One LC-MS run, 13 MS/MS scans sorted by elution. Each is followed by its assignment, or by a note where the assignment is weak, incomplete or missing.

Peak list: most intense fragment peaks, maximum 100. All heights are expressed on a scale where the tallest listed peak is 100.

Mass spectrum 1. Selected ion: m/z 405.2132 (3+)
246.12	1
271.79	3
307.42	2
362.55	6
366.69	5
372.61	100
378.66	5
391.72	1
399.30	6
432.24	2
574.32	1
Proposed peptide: (+229.16)-RSS(+79.97)AASLGR
Confidence in the match: 50%
Alternatives: (+229.16)-RS(+79.97)SAASLGR (40%)
The peaks do not settle the modification site.
Protein: Arf-GAP with GTPase, ANK repeat and PH domain-containing protein 2 (Agap2, Q3UHD9)
Fragment assignments (best match): {"b3-H3PO4 2+": 271.79, "b4-H3PO4 2+": 307.42, "p-H3PO4 3+": 372.61, "p-H2O 3+": 399.30, "y4": 432.24, "y6": 574.32}

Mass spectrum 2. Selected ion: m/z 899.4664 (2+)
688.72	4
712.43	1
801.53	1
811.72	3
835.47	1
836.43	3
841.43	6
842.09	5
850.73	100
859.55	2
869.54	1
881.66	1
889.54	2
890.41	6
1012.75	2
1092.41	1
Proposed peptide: (+229.16)-QRES(+79.97)VGGSPQSK(+229.16)
Confidence in the match: 55%
Alternatives: (+229.16)-QRESVGGS(+79.97)PQSK(+229.16) (35%)
The peaks do not settle the modification site.
Protein: Dematin (Dmtn, Q9WV69)
Fragment assignments (best match): {"b4-H3PO4": 712.43, "b5-H3PO4": 811.72, "p-H3PO4 2+": 850.73, "p-H2O 2+": 890.41}

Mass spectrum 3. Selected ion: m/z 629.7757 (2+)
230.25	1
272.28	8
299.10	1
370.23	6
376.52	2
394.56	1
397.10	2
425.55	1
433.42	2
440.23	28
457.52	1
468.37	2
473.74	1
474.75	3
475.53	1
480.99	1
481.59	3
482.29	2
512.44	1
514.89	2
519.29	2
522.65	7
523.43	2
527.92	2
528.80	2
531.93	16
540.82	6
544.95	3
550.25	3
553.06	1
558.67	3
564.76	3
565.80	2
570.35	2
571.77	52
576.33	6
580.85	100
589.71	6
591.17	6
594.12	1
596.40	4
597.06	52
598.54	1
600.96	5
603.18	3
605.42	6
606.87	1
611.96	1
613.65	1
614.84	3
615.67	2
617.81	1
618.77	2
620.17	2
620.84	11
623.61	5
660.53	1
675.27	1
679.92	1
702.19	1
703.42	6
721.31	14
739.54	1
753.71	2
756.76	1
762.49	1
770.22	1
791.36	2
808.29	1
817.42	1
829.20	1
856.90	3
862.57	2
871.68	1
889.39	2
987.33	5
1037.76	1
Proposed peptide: (+229.16)-S(+79.97)APSS(+79.97)PAPR
Confidence in the match: 85%
Alternatives: (+229.16)-S(+79.97)APS(+79.97)SPAPR (10%)
The peaks do not settle the modification site.
Chemical formula: C44[13C]4H82N13[15N]O21P2; Share of listed intensity explained: 41%; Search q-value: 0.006; Protein: DENN domain-containing protein 4B (Dennd4b, Q3U1Y4)
Fragment assignments (best match): {"y2": 272.28, "b2-H3PO4": 370.23, "b1": 397.10, "y4 or a2": 440.23, "p-H3PO4 2+": 580.85, "y6-H3PO4": 596.40, "p-H2O 2+": 620.84, "b5-H3PO4": 721.31, "b7-H3PO4": 889.39, "b7": 987.33}

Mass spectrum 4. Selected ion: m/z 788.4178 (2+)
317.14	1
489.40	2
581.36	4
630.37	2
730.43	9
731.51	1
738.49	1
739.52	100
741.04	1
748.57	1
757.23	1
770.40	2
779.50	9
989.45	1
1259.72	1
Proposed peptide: (+229.16)-SPPGGT(+79.97)HGSLK(+229.16)
Confidence in the match: 70%
Alternatives: (+229.16)-SPPGGTHGS(+79.97)LK(+229.16) (20%)
The peaks do not settle the modification site.
Protein: Adhesion G protein-coupled receptor L1 (Adgrl1, Q80TR1)
Fragment assignments (best match): {"b1": 317.14, "y2": 489.40, "y10-H3PO4 2+": 581.36, "y10 2+": 630.37, "p-H3PO4 2+": 739.52, "y5": 770.40, "p-H2O 2+": 779.50, "b9-H3PO4": 989.45}

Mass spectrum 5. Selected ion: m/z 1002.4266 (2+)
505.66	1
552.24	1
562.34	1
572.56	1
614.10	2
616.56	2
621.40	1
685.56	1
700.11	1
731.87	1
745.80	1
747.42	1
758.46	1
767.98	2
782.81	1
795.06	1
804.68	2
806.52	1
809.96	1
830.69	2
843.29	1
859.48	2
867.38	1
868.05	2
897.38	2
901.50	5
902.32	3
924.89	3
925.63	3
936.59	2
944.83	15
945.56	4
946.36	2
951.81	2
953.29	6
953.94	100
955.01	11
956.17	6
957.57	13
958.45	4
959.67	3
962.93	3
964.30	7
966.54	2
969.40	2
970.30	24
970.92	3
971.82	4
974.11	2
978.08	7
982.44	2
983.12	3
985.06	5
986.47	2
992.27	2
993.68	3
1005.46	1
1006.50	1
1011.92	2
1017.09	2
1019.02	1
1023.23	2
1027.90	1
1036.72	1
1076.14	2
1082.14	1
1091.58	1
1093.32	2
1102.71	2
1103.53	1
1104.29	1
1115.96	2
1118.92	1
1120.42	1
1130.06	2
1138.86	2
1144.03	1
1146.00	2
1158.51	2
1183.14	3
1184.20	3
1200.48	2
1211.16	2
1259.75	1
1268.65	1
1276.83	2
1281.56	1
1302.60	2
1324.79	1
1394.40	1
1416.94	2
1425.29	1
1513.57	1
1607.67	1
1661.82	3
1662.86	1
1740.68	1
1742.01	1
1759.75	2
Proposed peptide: (+229.16)-VIENTDGS(+79.97)EEEMDAR
Confidence in the match: 85%
Chemical formula: C74[13C]4H128N20[15N]O36PS; Share of listed intensity explained: 2%; Protein: Myosin-11 (Myh11, O08638)
Fragment assignments: {"b6": 901.50, "b6 isotope": 902.32, "y10-H3PO4": 1120.42}

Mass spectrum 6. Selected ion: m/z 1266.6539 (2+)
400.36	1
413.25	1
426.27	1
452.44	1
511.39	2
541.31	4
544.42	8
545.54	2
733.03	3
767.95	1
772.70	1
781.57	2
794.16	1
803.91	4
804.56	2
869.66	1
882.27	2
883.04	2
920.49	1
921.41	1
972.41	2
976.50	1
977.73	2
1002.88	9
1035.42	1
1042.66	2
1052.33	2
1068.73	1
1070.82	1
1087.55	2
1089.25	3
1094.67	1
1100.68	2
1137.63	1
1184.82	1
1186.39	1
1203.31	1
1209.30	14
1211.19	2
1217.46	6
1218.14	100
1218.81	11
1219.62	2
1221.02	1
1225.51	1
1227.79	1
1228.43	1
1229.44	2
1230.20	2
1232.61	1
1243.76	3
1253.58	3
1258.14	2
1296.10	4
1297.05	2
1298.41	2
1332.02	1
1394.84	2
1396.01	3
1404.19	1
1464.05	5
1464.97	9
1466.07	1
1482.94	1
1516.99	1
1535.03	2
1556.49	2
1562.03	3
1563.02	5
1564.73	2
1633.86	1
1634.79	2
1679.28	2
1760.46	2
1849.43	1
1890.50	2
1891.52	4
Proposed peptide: (+42.01)-SETAPAETAAPAPVEK(+229.16)S(+79.97)PAK(+229.16)
Confidence in the match: 99%
Chemical formula: C102[13C]8H181N24[15N]2O39P; Share of listed intensity explained: 57%; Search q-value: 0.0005
Fragment assignments: {"y3": 544.42, "y3 isotope": 545.54, "y12-H3PO4 2+": 803.91, "y16-H3PO4 2+": 1002.88, "y17 2+": 1087.55, "p-H3PO4 2+": 1218.14, "b13-H2O": 1218.81, "b13-H2O isotope": 1219.62, "y8-H3PO4": 1296.10, "y8-H3PO4 isotope": 1297.05, "y10-H3PO4": 1464.05, "y9": 1464.97, "y9 isotope": 1466.07, "y11-H3PO4": 1535.03, "y10": 1562.03}

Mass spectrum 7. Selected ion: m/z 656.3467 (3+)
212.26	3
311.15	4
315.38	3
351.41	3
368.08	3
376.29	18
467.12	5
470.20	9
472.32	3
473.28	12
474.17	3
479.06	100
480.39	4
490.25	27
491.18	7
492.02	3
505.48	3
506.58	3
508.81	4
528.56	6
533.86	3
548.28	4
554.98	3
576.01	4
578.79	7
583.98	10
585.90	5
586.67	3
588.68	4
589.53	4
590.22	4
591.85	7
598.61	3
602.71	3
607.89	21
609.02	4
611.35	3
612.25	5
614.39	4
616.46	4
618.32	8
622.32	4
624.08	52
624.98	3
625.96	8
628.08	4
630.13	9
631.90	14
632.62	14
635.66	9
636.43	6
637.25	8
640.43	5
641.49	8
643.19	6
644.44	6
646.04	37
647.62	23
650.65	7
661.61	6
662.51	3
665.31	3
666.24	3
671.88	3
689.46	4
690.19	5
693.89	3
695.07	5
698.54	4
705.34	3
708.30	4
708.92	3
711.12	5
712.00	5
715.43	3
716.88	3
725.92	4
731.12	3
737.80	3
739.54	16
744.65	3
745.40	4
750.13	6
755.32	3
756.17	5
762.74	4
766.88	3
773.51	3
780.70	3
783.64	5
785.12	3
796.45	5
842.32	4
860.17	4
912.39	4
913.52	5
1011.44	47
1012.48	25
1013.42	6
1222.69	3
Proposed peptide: (+229.16)-SGS(+79.97)LEEVPNVGVNK(+229.16)
Confidence in the match: 75%
Alternatives: (+229.16)-S(+79.97)GSLEEVPNVGVNK(+229.16) (25%)
The peaks do not settle the modification site.
Protein: Biliverdin reductase A (Blvra, Q9CY64)
Fragment assignments (best match): {"y1": 376.29, "y2-NH3": 473.28, "y2-NH3 isotope": 474.17, "y7 2+": 479.06, "y2": 490.25, "y2 isotope": 491.18, "y9-H2O 2+": 583.98, "p-H3PO4 3+": 624.08, "y4": 646.04, "b12 2+": 739.54, "y5": 745.40, "b6": 912.39, "b7-H3PO4": 913.52, "b7": 1011.44, "b7 isotope": 1012.48}

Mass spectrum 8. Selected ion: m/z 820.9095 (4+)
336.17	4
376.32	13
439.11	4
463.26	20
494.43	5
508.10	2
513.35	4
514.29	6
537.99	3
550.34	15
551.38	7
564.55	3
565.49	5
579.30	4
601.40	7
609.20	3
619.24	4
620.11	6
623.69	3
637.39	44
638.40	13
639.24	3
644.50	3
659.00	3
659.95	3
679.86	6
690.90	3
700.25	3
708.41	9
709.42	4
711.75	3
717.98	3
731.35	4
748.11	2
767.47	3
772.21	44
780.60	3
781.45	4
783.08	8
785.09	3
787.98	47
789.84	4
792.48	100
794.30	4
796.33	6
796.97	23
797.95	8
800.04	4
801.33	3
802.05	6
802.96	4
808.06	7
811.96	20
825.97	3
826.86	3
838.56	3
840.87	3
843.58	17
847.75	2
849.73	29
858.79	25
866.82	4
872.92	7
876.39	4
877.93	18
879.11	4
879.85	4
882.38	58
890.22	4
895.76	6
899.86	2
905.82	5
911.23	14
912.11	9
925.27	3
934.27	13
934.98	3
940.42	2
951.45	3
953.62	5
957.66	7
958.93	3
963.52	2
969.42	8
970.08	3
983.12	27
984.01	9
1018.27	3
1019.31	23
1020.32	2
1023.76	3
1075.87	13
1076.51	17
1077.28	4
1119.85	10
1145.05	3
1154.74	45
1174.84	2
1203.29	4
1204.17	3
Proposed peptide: (+229.16)-LTEAPSC(+57.02)SVSISHVGPIADSS(+79.97)PAASSSK(+229.16)
Confidence in the match: 65%
Alternatives: (+229.16)-LTEAPSC(+57.02)SVSISHVGPIADS(+79.97)SPAASSSK(+229.16) (35%)
The peaks do not settle the modification site.
Protein: PHD finger protein 24 (Phf24, Q80TL4)
Fragment assignments (best match): {"y1": 376.32, "y2": 463.26, "y3": 550.34, "y3 isotope": 551.38, "y4": 637.39, "y4 isotope": 638.40, "y5": 708.41, "y5 isotope": 709.42, "y14 2+": 792.48, "b14 2+": 849.73, "b15 2+": 877.93, "b17 2+": 983.12, "b19 2+": 1076.51, "b20 2+": 1119.85}

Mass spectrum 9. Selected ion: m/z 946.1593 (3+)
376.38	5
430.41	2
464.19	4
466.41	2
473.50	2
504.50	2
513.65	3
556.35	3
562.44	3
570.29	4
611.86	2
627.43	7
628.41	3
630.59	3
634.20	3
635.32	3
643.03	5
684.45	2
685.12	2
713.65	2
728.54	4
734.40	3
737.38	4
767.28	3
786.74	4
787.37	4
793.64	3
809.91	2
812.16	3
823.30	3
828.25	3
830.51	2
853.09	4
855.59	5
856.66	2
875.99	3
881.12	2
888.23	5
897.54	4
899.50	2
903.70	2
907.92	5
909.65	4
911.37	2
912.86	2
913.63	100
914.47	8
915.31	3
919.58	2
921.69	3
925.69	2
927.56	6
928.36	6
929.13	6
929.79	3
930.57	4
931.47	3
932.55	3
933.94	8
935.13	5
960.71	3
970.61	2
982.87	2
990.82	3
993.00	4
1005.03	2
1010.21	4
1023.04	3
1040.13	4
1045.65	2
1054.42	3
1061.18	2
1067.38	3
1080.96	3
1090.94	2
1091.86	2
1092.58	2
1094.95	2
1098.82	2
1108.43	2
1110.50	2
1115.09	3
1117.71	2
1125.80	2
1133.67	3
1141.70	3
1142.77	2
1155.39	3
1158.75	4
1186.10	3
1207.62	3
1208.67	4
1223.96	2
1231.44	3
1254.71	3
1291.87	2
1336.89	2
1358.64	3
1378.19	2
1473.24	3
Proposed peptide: (+229.16)-SLGS(+79.97)LSQGSANATVLDVAQTGGHK(+229.16)
Confidence in the match: 70%
Alternatives: (+229.16)-S(+79.97)LGSLSQGSANATVLDVAQTGGHK(+229.16) (15%); (+229.16)-SLGSLS(+79.97)QGSANATVLDVAQTGGHK(+229.16) (10%)
The peaks do not settle the modification site.
Protein: Rap guanine nucleotide exchange factor 2 (Rapgef2, Q8CHG7)
Fragment assignments (best match): {"y1": 376.38, "b2": 430.41, "b4-H3PO4": 556.35, "y4": 627.43, "y4 isotope": 628.41, "p-H3PO4 3+": 913.63, "y7": 927.56, "y9": 1141.70, "y9 isotope": 1142.77, "y10": 1254.71}

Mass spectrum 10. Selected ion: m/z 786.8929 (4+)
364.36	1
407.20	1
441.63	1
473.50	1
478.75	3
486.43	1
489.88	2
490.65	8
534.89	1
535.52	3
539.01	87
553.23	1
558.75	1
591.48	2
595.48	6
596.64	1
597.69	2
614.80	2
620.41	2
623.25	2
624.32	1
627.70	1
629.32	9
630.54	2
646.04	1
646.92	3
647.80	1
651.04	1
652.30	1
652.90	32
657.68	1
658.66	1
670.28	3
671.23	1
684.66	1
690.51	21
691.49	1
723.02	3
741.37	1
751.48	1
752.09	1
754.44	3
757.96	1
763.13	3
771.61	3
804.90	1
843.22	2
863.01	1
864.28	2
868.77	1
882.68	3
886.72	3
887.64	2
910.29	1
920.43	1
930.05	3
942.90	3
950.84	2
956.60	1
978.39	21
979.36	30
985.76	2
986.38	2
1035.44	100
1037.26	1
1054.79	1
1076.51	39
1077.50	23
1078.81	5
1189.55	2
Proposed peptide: (+229.16)-SS(+79.97)STGNLLDK(+229.16)DDLALPPPDYGTSSR
Confidence in the match: 30%
Alternatives: (+229.16)-S(+79.97)SSTGNLLDK(+229.16)DDLALPPPDYGTSSR (30%); (+229.16)-SSS(+79.97)TGNLLDK(+229.16)DDLALPPPDYGTSSR (25%); (+229.16)-SSST(+79.97)GNLLDK(+229.16)DDLALPPPDYGTSSR (10%)
The peaks do not settle the modification site.
Protein: BAR/IMD domain-containing adapter protein 2 (Baiap2, Q8BKX1)
Fragment assignments (best match): {"y9 2+": 490.65, "y10 2+": 539.01, "y11 2+": 595.48, "y6": 670.28, "y6 isotope": 671.23, "b10 2+": 771.61, "y8-H2O": 864.28, "b12 2+": 886.72, "b13 2+": 942.90, "b14 2+": 978.39, "y9": 979.36, "b15-H3PO4 2+": 986.38, "b15 2+": 1035.44, "y10": 1076.51, "y10 isotope": 1077.50}

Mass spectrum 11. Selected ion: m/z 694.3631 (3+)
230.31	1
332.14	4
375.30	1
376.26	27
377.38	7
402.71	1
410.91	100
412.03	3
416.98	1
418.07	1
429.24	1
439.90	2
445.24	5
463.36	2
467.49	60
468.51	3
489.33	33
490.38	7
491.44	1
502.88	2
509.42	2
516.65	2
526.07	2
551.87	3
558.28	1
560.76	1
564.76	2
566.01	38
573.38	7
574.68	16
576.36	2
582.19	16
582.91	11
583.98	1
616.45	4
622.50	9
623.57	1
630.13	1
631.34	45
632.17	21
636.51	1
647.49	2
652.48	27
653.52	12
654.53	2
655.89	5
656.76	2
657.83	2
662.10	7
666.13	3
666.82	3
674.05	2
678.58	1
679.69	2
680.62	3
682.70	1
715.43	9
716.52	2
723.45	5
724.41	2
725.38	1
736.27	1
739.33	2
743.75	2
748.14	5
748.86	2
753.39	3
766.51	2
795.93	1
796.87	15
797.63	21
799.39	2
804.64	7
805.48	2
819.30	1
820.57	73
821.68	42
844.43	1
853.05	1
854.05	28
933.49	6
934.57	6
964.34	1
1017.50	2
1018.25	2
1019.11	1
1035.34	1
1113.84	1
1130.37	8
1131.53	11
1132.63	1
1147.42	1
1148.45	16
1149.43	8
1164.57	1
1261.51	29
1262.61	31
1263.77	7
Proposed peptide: (+229.16)-SVS(+79.97)TS(+79.97)PSILPAYLK(+229.16)
Confidence in the match: 20%
Alternatives: (+229.16)-S(+79.97)VSTS(+79.97)PSILPAYLK(+229.16) (20%); (+229.16)-SVSTS(+79.97)PS(+79.97)ILPAYLK(+229.16) (20%); (+229.16)-SVST(+79.97)S(+79.97)PSILPAYLK(+229.16) (20%)
The peaks do not settle the modification site.
Fragment assignments (best match): {"y1": 376.26, "y1 isotope": 377.38, "y5 2+": 410.91, "y6 2+": 467.49, "y2": 489.33, "y2 isotope": 490.38, "b8-H2O 2+": 566.01, "b8 2+": 574.68, "b9-H3PO4 2+": 582.19, "b9-H2O 2+": 622.50, "b9 2+": 631.34, "y3": 652.48, "y3 isotope": 653.52, "b10 2+": 679.69, "b11 2+": 715.43, "y4": 723.45, "y4 isotope": 724.41, "b5-H3PO4": 753.39, "b12 2+": 796.87, "y5": 820.57, "y5 isotope": 821.68, "y6": 933.49, "b8-H2O": 1130.37, "b8": 1148.45, "b8 isotope": 1149.43, "b9": 1261.51}

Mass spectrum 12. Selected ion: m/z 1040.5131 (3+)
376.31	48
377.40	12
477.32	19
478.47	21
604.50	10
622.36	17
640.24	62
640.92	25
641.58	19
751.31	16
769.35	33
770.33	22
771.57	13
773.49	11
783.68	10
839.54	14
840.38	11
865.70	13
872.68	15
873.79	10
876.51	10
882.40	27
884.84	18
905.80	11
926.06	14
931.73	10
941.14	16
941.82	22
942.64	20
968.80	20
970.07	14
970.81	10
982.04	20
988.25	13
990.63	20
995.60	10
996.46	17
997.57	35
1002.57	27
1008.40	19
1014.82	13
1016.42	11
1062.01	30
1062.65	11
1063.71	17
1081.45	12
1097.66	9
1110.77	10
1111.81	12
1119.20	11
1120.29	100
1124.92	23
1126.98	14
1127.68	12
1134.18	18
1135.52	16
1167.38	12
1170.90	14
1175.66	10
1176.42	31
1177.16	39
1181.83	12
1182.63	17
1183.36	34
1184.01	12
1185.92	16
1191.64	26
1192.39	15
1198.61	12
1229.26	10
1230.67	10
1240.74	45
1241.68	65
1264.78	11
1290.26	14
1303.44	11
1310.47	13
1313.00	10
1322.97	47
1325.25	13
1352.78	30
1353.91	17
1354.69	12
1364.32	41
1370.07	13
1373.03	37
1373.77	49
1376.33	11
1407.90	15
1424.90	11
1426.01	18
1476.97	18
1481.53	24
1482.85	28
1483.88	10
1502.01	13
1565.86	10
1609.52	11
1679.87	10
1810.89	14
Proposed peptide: (+229.16)-QWNLTS(+79.97)PSEETLNEGEILEYTK(+229.16)
Confidence in the match: 65%
Alternatives: (+229.16)-QWNLTSPS(+79.97)EETLNEGEILEYTK(+229.16) (30%)
The peaks do not settle the modification site.
Protein: Calmodulin-regulated spectrin-associated protein 2 (Camsap2, Q8C1B1)
Fragment assignments (best match): {"y1": 376.31, "y1 isotope": 377.40, "y2": 477.32, "y3-H2O": 622.36, "y3": 640.24, "y4-H2O": 751.31, "y4": 769.35, "b12-H2O 2+": 839.54, "y5": 882.40, "y13 2+": 884.84, "b14 2+": 970.07, "y6": 995.60, "b18-H3PO4 2+": 1126.98, "b18 2+": 1176.42, "y19-H3PO4 2+": 1182.63, "b19-H3PO4 2+": 1191.64, "b19 2+": 1240.74, "y9": 1310.47, "b9": 1352.78, "b9 isotope": 1353.91, "b21 2+": 1373.03, "b10": 1481.53}

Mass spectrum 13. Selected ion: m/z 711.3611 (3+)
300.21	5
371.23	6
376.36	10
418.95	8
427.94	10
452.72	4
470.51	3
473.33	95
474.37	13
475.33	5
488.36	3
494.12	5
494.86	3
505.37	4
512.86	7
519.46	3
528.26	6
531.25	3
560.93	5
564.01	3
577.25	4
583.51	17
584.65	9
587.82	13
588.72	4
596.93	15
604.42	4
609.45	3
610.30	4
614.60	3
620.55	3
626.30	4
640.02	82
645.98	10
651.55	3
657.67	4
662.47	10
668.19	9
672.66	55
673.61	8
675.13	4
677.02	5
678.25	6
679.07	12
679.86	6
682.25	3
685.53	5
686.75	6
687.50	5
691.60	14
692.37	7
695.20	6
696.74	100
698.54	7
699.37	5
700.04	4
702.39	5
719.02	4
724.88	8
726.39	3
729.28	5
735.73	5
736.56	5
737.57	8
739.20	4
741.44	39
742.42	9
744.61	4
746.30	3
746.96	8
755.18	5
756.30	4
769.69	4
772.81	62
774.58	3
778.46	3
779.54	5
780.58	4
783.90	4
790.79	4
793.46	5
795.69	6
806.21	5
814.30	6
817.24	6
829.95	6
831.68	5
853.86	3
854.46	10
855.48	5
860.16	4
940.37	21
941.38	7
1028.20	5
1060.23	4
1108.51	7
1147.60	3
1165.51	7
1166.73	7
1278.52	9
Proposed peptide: (+229.16)-SLDS(+79.97)LDPAGLLTS(+79.97)PK(+229.16)
Confidence in the match: 80%
Alternatives: (+229.16)-SLDS(+79.97)LDPAGLLT(+79.97)SPK(+229.16) (10%); (+229.16)-S(+79.97)LDSLDPAGLLTS(+79.97)PK(+229.16) (5%)
The peaks do not settle the modification site.
Protein: Disks large-associated protein 1 (Dlgap1, Q9D415)
Fragment assignments (best match): {"y1": 376.36, "y5 2+": 427.94, "y2": 473.33, "y2 isotope": 474.37, "b9 2+": 583.51, "y9-H2O 2+": 587.82, "y9 2+": 596.93, "b10 2+": 640.02, "p-H3PO4 3+": 679.07, "b11 2+": 696.74, "y4": 741.44, "y4 isotope": 742.42, "y5": 854.46, "y5 isotope": 855.48, "b6": 940.37, "b6 isotope": 941.38, "b8": 1108.51, "b9": 1165.51, "b10": 1278.52}

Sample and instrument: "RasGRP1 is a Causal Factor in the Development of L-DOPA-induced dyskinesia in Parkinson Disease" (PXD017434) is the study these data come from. Species of origin: Mus musculus. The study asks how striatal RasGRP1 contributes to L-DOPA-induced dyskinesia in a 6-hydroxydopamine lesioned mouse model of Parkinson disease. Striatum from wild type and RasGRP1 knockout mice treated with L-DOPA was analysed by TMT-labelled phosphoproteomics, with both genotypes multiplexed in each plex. The sample: material: striatum; treatment: L-DOPA; extract: phosphopeptide enrichment (Fe-NTA). Digestion enzyme: trypsin. Instrument and fragmentation method: Orbitrap Fusion, CID. Fragments were measured at unit resolution, so match them within 0.5 m/z.